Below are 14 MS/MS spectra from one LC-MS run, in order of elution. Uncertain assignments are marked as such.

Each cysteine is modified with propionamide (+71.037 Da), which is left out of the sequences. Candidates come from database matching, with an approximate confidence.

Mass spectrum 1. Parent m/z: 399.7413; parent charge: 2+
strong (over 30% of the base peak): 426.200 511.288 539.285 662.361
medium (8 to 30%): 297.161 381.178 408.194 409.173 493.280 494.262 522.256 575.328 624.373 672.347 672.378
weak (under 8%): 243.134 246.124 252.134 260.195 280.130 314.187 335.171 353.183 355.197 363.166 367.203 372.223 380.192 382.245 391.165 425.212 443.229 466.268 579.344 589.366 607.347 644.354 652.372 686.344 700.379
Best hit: unassigned

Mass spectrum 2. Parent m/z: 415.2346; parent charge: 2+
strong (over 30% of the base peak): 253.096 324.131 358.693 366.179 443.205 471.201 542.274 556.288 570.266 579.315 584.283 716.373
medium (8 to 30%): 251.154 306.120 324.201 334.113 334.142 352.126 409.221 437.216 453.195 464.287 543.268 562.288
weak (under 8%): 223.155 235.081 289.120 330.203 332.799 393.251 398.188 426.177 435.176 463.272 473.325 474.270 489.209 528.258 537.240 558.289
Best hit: LHM(ox)ATLK (prob. 40%)
Ion assignments: 223.155 a2; 251.154 b2; 358.693 y6++; 398.188 b3; 542.274 a5; 562.288 y5-NH3; 570.266 b5; 579.315 y5; 716.373 y6

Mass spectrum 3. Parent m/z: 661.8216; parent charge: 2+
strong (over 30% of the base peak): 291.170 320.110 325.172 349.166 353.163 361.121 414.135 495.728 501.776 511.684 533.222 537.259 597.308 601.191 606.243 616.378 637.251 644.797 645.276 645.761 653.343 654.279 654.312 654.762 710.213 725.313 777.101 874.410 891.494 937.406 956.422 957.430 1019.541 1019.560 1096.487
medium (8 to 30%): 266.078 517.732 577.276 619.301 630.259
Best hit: CEQSTSATLGVR (prob. 70%)
Ion assignments: 616.378 y6; 891.494 y9; 1019.541 y10

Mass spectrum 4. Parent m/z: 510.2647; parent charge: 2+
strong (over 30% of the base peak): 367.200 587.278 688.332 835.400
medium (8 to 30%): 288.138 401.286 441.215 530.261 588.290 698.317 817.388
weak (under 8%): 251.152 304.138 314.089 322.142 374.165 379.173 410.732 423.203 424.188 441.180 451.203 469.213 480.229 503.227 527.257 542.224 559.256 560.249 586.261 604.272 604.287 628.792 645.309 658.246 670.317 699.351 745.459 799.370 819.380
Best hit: AIFTGYYGK (prob. 95%)
Monoisotopic mass: 1018.5124 Da
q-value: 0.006
Ion assignments: 322.142 internal TGY; 367.200 y3; 441.180 internal GYYG; 530.261 y4; 587.278 y5; 670.317 y6-H2O; 688.332 y6; 817.388 y7-H2O; 835.400 y7

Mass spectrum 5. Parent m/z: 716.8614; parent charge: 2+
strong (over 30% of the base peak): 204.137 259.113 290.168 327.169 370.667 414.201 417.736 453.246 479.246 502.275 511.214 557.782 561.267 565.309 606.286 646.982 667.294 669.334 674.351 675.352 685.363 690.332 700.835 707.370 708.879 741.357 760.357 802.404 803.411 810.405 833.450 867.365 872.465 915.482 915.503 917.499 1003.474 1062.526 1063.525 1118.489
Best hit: EQIM(ox)LQIEQER (prob. 80%)
Ion assignments: 561.267 y4; 674.351 y5; 741.357 b6-H2O; 802.404 y6; 872.465 b7; 915.482 y7; 1062.526 y8; 1063.525 y8 isotope

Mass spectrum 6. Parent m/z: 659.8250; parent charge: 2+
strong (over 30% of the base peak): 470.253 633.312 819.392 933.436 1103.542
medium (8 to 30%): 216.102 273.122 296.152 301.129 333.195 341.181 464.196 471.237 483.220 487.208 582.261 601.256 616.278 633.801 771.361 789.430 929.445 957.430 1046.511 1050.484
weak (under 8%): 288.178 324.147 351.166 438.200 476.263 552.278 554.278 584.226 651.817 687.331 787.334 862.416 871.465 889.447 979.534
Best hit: unassigned

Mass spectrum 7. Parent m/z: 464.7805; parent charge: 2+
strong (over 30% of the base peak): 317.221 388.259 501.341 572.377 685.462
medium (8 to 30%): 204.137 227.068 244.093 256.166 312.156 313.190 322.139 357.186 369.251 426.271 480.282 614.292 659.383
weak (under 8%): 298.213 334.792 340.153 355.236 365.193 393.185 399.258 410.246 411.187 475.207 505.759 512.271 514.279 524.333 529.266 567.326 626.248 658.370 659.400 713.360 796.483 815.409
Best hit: DQLALAIGK (prob. 95%)
Monoisotopic mass: 927.5389 Da
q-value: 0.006
Ion assignments: 204.137 y2; 227.068 b2-NH3; 244.093 b2; 256.166 internal ALA; 298.213 internal LAL; 313.190 internal QLA; 317.221 y3; 340.153 b3-NH3; 355.236 internal LAIG; 369.251 internal LALA; 388.259 y4; 411.187 b4-NH3; 426.271 internal QLAL; 501.341 y5; 572.377 y6; 685.462 y7

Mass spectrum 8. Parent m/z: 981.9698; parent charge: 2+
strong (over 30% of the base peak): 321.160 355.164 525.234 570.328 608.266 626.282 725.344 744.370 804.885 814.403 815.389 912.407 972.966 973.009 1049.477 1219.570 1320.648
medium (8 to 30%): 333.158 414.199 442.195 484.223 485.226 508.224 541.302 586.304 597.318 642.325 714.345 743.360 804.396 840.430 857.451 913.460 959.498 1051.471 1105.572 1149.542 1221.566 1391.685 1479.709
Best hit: unidentified

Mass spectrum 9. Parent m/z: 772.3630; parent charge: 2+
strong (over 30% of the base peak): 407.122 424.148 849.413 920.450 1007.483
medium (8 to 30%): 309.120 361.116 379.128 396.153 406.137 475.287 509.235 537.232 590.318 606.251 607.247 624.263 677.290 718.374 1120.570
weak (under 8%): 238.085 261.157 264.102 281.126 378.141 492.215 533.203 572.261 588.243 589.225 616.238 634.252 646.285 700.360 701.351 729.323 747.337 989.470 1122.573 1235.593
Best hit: unknown

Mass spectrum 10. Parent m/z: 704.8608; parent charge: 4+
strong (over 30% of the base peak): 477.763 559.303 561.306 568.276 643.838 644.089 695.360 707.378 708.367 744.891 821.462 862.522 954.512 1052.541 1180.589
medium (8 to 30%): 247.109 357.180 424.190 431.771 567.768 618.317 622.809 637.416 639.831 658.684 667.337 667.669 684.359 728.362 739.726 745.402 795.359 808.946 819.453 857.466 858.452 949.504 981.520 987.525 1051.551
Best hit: unassigned

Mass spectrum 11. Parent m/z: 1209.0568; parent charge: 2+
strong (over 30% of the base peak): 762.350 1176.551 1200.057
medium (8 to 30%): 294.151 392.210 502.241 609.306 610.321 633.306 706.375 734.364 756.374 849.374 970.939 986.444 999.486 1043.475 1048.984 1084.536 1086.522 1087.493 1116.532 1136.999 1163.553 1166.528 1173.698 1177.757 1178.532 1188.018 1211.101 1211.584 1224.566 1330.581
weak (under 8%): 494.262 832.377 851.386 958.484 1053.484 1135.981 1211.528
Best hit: unidentified

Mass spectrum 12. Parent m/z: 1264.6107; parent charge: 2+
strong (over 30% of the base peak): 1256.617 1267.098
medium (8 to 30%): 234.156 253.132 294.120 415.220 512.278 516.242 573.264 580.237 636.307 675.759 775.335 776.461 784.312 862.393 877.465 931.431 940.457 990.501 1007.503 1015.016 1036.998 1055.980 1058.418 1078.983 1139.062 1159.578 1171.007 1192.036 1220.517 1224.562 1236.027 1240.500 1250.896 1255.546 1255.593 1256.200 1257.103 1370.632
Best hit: no reliable match

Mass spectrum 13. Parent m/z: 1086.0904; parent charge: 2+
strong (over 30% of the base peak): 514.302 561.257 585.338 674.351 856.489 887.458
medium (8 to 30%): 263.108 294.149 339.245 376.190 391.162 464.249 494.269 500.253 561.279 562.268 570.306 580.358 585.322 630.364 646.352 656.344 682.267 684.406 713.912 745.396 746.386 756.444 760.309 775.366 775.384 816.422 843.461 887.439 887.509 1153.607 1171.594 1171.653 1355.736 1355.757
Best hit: unassigned

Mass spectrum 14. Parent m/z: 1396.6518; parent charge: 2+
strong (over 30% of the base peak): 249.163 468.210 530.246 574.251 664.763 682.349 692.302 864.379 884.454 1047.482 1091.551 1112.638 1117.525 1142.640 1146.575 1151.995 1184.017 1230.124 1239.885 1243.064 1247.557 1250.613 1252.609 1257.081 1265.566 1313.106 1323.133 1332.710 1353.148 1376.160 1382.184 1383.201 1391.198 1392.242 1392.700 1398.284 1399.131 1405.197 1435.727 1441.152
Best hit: unidentified

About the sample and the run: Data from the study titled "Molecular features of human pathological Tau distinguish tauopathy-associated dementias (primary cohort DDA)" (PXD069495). Source species: Homo sapiens. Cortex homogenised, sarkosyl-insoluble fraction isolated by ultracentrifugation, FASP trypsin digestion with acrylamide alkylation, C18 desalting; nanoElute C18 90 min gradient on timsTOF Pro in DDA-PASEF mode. For digestion, trypsin was used. MS instrument: timsTOF Pro.